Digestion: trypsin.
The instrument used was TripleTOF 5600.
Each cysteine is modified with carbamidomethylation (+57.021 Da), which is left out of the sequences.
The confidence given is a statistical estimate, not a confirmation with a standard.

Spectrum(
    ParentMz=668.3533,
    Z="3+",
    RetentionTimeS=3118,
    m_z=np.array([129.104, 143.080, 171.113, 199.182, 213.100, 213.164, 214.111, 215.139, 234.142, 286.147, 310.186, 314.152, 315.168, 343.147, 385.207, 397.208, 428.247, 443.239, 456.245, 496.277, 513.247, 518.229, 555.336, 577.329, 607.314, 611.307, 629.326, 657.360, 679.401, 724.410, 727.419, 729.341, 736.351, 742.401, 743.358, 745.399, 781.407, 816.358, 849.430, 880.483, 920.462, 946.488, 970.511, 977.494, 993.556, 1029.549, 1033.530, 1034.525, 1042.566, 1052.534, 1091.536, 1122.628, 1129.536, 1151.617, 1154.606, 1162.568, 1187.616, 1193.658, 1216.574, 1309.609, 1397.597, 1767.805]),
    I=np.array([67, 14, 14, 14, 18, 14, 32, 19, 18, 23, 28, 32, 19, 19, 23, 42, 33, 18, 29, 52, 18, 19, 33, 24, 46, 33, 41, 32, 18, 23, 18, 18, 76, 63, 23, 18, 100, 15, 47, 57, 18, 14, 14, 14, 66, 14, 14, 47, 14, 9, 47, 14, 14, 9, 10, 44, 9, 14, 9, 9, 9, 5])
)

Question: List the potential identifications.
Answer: AIKNDSIVAGGGAIEMELSK
Reliability: 0.99

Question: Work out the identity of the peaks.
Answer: y2 234.142, b6++ 315.168, y5 607.314, b6-H2O 611.307, b6 629.326, b7-H2O 724.410, y6 736.351, b7 742.401, y7 849.430, y8 920.462, y9 977.494, y10 1034.525, y11 1091.536, b13 1154.606, y12 1162.568

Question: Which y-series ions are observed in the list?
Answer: y2, y5, y6, y7, y8, y9, y10, y11 and y12.

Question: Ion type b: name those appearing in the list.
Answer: b6, b7 and b13.

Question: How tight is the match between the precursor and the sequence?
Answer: The theoretical value, m/z 668.3541, yields a relative error of -1.2 ppm.